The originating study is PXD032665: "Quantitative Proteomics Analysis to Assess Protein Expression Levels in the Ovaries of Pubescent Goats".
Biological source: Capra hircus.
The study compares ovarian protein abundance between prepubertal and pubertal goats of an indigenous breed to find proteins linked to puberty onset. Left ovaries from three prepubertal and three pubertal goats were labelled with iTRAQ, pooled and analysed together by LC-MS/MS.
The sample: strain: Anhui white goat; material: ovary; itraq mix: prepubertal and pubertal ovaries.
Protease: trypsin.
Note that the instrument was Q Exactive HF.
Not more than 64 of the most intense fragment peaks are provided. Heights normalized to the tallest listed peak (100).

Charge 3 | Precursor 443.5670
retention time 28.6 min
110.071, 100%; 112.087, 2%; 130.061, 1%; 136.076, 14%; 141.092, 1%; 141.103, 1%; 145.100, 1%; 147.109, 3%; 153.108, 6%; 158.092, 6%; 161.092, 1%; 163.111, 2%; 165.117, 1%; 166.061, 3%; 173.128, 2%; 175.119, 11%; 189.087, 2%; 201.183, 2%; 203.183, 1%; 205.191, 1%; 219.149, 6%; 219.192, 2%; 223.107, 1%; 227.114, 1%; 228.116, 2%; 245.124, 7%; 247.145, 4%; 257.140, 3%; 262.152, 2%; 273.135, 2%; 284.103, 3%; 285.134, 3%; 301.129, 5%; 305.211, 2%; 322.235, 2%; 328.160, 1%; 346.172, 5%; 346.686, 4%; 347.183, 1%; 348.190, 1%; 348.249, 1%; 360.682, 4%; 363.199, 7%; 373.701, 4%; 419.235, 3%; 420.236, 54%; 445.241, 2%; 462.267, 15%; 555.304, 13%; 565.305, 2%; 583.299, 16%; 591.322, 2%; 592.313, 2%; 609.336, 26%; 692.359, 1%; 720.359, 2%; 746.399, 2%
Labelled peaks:
imm. H	110.071
imm. R-NH3	112.087
imm. Y	136.076
y1-NH3	158.092
internal TS-CO	161.092
y1	175.119
internal TS	189.087
internal FV-CO	219.149
y2-NH3	245.124
internal FV	247.145
internal HF-CO	257.140
y2	262.152
internal YH-CO	273.135
internal HF	285.134
internal YH	301.129
tag ion	305.211
y3-NH3	346.172
internal FVT	348.190
b3²⁺	360.682
y3	363.199
y6²⁺	373.701
b1	420.236
y4-NH3	445.241
y4	462.267
a2	555.304
b2	583.299
y5-H2O	591.322
y5-NH3	592.313
y5	609.336
a3	692.359
b3	720.359
y6	746.399
Interpretation: (itraq8)-DYHFVTSR 99%
Chemical formula: C53[13C]7H89N16[15N]O17; Cleavages seen: 7 of 7; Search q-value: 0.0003; Neutral mass: 1327.679 Da